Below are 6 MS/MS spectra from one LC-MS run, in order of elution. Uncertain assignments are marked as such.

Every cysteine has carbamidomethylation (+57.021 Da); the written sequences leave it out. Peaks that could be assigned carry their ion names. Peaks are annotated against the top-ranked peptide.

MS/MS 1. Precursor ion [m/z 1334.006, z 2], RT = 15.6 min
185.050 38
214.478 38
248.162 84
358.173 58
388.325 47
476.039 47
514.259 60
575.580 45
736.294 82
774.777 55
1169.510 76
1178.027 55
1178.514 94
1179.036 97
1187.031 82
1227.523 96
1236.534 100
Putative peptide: unassigned

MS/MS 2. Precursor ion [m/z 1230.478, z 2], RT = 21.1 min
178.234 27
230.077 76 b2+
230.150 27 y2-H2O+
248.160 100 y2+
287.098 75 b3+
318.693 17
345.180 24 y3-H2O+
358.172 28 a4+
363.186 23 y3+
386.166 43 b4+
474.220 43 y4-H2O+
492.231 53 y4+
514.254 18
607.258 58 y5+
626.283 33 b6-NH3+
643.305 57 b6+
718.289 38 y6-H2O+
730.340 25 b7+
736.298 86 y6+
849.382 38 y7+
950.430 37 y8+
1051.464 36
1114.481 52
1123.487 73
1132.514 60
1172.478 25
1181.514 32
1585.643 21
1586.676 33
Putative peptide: NDGVKESS(ph)ES(ph)TNTTIEDEDTK via the M+1 peak, 55%; or NDGVKESS(ph)EST(ph)NTTIEDEDTK via the M+1 peak, 15%; or NDGVKES(ph)SES(ph)TNTTIEDEDTK via the M+1 peak, 10%; or NDGVKESSES(ph)T(ph)NTTIEDEDTK via the M+1 peak, 10%
The site of the modification is ambiguous.

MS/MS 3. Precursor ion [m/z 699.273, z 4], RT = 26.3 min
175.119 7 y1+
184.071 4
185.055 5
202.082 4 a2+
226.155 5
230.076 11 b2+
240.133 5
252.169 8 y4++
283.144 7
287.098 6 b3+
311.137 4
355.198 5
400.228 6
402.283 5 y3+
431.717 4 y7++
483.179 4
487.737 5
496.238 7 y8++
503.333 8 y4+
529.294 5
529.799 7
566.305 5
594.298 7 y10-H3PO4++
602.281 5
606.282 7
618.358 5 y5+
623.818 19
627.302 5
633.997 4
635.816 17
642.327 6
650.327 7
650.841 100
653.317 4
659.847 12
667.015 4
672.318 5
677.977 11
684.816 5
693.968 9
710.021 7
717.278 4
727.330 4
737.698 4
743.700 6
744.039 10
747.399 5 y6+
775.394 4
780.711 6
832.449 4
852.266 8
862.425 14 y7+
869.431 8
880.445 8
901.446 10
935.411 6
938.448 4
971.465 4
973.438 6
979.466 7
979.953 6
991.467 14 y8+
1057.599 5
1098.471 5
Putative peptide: NDGVKESSES(ph)TNT(ph)T(ph)IEDEDTKVR, 10%; or NDGVKESS(ph)ES(ph)TNTT(ph)IEDEDTKVR, 10%; or NDGVKES(ph)S(ph)ESTNTT(ph)IEDEDTKVR, 10%; or NDGVKESS(ph)ESTNT(ph)T(ph)IEDEDTKVR, 10%
The site of the modification is ambiguous.

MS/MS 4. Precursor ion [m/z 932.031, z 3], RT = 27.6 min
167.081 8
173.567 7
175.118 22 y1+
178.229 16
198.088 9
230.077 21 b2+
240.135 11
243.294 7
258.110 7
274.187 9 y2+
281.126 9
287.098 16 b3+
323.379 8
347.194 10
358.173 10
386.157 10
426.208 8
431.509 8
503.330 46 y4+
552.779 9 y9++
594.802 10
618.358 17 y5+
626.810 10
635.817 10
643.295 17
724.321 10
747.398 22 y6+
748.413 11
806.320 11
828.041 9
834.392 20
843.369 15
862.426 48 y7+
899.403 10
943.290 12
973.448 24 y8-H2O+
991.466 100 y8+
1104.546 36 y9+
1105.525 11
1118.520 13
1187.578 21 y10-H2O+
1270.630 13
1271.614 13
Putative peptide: NDGVKES(ph)S(ph)ES(ph)TNTTIEDEDTKVR, 15%; or NDGVKESS(ph)ES(ph)T(ph)NTTIEDEDTKVR, 10%; or NDGVKES(ph)SES(ph)T(ph)NTTIEDEDTKVR, 10%; or NDGVKES(ph)S(ph)EST(ph)NTTIEDEDTKVR, 10%
The site of the modification is ambiguous.

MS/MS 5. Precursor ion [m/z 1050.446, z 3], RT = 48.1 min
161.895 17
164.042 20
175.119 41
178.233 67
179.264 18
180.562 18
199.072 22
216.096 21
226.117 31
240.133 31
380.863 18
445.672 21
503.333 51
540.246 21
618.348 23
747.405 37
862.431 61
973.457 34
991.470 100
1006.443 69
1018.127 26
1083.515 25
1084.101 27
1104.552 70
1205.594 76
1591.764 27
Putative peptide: no peptide assigned

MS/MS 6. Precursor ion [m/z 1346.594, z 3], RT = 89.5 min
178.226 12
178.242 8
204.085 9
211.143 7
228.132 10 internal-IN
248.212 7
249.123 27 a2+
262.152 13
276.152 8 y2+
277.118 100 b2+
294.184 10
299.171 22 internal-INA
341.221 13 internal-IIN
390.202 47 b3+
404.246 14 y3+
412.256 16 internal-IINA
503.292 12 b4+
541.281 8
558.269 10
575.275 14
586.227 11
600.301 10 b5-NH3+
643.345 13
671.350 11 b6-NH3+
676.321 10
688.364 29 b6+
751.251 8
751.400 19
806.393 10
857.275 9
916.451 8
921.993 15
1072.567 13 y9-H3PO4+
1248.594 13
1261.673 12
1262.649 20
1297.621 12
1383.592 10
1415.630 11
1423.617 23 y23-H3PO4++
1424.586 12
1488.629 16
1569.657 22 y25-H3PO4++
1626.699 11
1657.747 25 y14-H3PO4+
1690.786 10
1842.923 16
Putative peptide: FEIINAIYEPTEEECEWKPDEEDEVS(ph)EELKEK via the M+1 peak, 90%

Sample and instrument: The analysed material came from Mus musculus. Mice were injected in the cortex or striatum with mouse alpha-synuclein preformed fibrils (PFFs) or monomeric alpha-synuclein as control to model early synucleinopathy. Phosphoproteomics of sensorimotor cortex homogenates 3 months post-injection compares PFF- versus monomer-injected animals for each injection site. Sample details: strain: C57; material: sensorimotor cortex homogenate; treatment: alpha-synuclein preformed fibrils; time: 3 months post-injection; extract: phosphopeptide enrichment (PolyMAC). For digestion, trypsin was used. Which instrument and fragmentation? Orbitrap Fusion Lumos and HCD.